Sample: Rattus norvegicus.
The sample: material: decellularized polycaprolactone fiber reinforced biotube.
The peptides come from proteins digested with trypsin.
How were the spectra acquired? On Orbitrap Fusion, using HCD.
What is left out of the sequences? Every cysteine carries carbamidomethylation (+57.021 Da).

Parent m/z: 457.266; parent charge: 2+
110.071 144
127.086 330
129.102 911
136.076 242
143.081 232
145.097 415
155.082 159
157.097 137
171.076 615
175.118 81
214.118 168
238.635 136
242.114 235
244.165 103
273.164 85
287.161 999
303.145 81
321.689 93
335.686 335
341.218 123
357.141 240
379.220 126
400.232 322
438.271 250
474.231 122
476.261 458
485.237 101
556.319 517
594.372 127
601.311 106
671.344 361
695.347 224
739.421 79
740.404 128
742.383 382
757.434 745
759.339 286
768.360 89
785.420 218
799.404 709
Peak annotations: y(2) +PK = 244.165 | y(3) +P = 341.218 | y(4) +P = 438.271 | y(5) +R = 594.372 | y(6) +Y = 757.434 | y(6)++ = 379.220 | b(2) +GV = 157.097 | b(4) +YR = 476.261 | b(4)++ = 238.635 | b(5)++ +P = 287.161 | b(6)++ +P = 335.686 | y(6)-NH3 = 740.404 | a(2) = 129.102 | Imm-Y = 136.076
Possible peptides:
1. GVYRPPPK: very high, 98%
Modifications: none
Calculated mass: 912.5181 Da
Intensity explained: 43%
Backbone bonds with an ion: 5 of 7
Observed mass: 912.517 Da
Order not shown by the fragments: G1-V2, P7-K8